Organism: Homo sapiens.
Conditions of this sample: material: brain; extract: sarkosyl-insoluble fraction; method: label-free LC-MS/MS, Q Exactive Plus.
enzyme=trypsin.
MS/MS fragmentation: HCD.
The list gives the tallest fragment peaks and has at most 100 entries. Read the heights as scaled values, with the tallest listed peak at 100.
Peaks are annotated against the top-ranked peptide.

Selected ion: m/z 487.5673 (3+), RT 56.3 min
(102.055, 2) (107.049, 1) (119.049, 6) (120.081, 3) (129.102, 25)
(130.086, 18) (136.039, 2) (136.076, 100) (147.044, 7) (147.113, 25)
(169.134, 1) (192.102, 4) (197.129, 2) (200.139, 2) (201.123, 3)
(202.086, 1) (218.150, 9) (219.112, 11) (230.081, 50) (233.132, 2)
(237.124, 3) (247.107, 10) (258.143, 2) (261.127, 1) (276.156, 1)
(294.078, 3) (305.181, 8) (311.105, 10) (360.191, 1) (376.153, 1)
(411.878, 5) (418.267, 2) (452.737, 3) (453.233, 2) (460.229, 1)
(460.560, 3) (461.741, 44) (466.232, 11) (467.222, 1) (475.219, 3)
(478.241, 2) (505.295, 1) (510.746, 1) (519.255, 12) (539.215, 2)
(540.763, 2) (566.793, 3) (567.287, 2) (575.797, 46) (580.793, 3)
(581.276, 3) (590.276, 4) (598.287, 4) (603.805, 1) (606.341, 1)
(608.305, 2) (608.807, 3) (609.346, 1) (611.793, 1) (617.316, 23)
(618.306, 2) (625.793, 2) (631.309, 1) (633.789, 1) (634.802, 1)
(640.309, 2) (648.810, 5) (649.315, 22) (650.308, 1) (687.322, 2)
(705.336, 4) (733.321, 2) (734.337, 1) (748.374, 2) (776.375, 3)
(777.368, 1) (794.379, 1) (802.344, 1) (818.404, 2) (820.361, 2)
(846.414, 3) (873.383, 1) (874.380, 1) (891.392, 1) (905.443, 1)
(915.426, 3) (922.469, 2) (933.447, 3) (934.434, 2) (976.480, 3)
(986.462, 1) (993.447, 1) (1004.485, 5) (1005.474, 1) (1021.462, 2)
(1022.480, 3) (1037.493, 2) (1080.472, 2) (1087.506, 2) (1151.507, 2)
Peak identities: 147.113 -> y1; 218.150 -> y2; 305.181 -> y3; 418.267 -> y4; 505.295 -> y5; 606.341 -> y6; 922.469 -> y8; 461.741 -> y8 2+; 1037.493 -> y9; 519.255 -> y9 2+; 575.797 -> y10 2+; 649.315 -> y11 2+; 311.105 -> b2; 539.215 -> b4; 129.102 -> y1-H2O; 130.086 -> y1-NH3; 200.139 -> y2-H2O; 201.123 -> y2-NH3; 905.443 -> y8-NH3; 452.737 -> y8-H2O 2+; 453.233 -> y8-NH3 2+; 510.746 -> y9-NH3 2+; 566.793 -> y10-H2O 2+; 567.287 -> y10-NH3 2+; 617.316 -> y11-CH4SO 2+; 640.309 -> y11-H2O 2+; 247.107 -> b2-CH4SO; 360.191 -> b3-CH4SO; 475.219 -> b4-CH4SO; 466.232 -> precursor-CH4SO 3+; 233.132 -> internal M(ox)L-CO; 261.127 -> internal M(ox)L; 376.153 -> internal M(ox)LD; 136.076 -> immonium Y
Ranking:
* YM(ox)LDC(cam)RTSLSAK: confident, 99%
Mods: oxidation on M2 and carbamidomethylation on C5
Bonds covered: 10 of 11
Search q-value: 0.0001
Source protein: Non-selective voltage-gated ion channel VDAC3 (VDAC3, Q9Y277)
Residues: 225-236
Neutral mass: 1459.680 Da